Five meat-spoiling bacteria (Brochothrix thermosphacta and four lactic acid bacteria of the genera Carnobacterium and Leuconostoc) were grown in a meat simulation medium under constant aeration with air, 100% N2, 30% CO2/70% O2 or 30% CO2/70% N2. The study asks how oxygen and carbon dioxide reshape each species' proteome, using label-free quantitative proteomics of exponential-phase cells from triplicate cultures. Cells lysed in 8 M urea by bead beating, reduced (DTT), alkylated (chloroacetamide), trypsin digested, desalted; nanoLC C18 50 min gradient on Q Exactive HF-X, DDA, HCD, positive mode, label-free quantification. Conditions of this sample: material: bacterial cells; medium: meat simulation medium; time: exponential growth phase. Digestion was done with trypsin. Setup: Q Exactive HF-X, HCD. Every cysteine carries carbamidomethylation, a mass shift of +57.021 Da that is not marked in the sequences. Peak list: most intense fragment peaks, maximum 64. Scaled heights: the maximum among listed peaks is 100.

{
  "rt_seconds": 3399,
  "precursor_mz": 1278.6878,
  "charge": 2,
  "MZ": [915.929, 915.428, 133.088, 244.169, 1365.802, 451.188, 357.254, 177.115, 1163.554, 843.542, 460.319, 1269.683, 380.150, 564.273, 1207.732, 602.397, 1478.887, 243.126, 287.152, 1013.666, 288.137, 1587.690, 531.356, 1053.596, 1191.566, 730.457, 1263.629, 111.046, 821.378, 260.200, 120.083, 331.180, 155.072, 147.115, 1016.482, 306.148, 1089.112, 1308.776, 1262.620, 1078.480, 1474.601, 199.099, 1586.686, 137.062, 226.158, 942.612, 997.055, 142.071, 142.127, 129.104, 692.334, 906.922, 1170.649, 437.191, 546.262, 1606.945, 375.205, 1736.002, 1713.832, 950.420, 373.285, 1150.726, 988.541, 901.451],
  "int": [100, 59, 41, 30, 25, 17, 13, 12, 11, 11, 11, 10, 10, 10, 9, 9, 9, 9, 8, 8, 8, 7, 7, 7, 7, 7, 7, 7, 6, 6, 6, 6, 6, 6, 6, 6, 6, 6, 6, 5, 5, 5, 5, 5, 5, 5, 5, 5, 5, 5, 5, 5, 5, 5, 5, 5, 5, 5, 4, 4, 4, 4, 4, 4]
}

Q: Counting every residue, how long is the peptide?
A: 24 residues long.

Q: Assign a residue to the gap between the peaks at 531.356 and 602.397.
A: A gap of 71.041 fits alanine (A), residue mass 71.037.

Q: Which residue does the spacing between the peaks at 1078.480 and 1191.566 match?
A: Gap 113.086: leucine or isoleucine (L/I), residue mass 113.084.

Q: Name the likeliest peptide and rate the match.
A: SEYALQEEQLGTGHAVLQAASLLK (prob. 99%)

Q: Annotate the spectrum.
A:
- 129.104: y1-18
- 147.115: y1
- 260.200: y2
- 373.285: y3
- 380.150: b3
- 451.188: b4
- 460.319: y4
- 531.356: y5
- 546.262: b5-18
- 564.273: b5
- 602.397: y6
- 692.334: b6
- 730.457: y7
- 821.378: b7
- 843.542: y8
- 942.612: y9
- 950.420: b8
- 988.541: y19-17(2+)
- 997.055: y19(2+)
- 1053.596: y20(2+)
- 1078.480: b9
- 1089.112: y21(2+)
- 1170.649: y22(2+)
- 1191.566: b10
- 1207.732: y12
- 1269.683: precursor-18(2+)
- 1308.776: y13
- 1365.802: y14
- 1478.887: y15
- 1606.945: y16
- 1713.832: b16
- 1736.002: y17

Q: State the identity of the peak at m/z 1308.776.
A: Ion: y13. m/z: 1308.776. Corresponds to the last 13 residues (TGHAVLQAASLLK), charge 1+.

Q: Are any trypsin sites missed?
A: No missed sites.